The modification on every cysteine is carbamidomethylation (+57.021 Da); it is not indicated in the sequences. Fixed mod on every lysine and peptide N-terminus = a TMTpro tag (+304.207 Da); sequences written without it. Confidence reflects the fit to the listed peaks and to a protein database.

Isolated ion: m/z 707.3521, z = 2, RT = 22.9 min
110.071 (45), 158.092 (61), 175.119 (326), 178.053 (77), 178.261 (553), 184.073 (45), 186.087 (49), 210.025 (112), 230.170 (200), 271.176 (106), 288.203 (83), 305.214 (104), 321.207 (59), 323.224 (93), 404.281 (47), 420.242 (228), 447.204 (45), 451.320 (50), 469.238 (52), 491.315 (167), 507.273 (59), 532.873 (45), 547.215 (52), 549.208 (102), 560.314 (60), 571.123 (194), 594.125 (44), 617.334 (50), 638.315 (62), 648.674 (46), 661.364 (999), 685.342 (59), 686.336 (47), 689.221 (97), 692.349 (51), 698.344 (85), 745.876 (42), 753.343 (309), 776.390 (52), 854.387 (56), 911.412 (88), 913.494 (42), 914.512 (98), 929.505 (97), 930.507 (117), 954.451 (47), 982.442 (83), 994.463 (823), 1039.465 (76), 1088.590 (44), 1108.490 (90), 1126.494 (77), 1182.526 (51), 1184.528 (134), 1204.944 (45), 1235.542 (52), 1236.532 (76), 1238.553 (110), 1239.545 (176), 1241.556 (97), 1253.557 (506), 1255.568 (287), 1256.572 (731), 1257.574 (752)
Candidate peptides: {"DSMDTGAGSIR": "very strong"}
Molecular formula: C50[13C]7H97N15[15N]2O22S
Mass error: +0.4 ppm
Matched intensity: 40%
Bonds covered: 10 of 10
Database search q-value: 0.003
Specificity: one end was not made by the enzyme
Stretches of unproven order: none
Matched peaks: 158.09 [y1-NH3]; 175.12 [y1]; 186.09 [internal GAG]; 271.18 [y2-NH3]; 288.20 [y2]; 305.21 [cleaved tag]; 420.24 [b1]; 507.27 [b2]; 560.31 [y6]; 638.32 [b3]; 661.36 [y7]; 698.34 [parent-H2O++]; 753.34 [b4]; 776.39 [y8]; 854.39 [b5]; 911.41 [b6]; 954.45 [a7]; 982.44 [b7]; 994.46 [y10]; 1039.47 [b8]; 1108.49 [b9-H2O]; 1126.49 [b9]

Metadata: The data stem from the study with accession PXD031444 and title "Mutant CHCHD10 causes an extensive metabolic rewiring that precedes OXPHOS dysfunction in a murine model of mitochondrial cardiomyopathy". Sample origin: Mus musculus. Sample conditions: material: heart. Proteins were digested with trypsin. Acquisition details: instrument Orbitrap Fusion Lumos, fragmentation HCD.